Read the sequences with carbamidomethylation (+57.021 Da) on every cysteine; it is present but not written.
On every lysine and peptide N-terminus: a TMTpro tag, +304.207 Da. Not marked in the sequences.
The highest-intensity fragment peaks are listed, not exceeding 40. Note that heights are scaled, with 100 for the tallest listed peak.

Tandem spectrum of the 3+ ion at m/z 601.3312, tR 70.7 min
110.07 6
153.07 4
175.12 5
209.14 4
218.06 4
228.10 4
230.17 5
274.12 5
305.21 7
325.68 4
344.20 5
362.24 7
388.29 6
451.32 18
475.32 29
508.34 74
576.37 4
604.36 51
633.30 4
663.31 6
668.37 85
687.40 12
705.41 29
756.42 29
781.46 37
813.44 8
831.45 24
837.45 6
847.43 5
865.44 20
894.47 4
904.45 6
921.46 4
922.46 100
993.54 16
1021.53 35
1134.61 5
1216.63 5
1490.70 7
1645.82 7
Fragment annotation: {"451.32": "y1 +K", "508.34": "y2 +G", "668.37": "y3 +C", "781.46": "y4 +L", "362.24": "b1 +G", "475.32": "b2 +I", "604.36": "b3 +E", "705.41": "b4 +T", "865.44": "b5 +C", "922.46": "b6 +G", "1021.53": "b7 +V", "1134.61": "b8 +L", "687.40": "b4-H2O", "847.43": "b5-H2O", "904.45": "b6-H2O", "576.37": "a3", "837.45": "a5", "894.47": "a6", "993.54": "a7", "218.06": "int. CG", "274.12": "int. LC", "305.21": "intact tag"}
Candidate: GIETCGVLCGK
Confidence: 99%
Other possibilities: none in contention
Chemical formula: C64[13C]14H134N16[15N]4O23S2
Error: -0.3 ppm
Backbone bonds with an ion: 10 of 10
Protein: STAM-binding protein (Stambp, Q8R424)
Protein positions: 278-288
Measured neutral mass: 1800.972 Da

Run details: Sample from Rattus norvegicus. Sample conditions: material: hippocampus; time: young adult (8 weeks old at start); tmt mix: ethanol gavage and water gavage rats; fraction: 5. Digestion was done with trypsin. Instrument of acquisition: Q Exactive HF.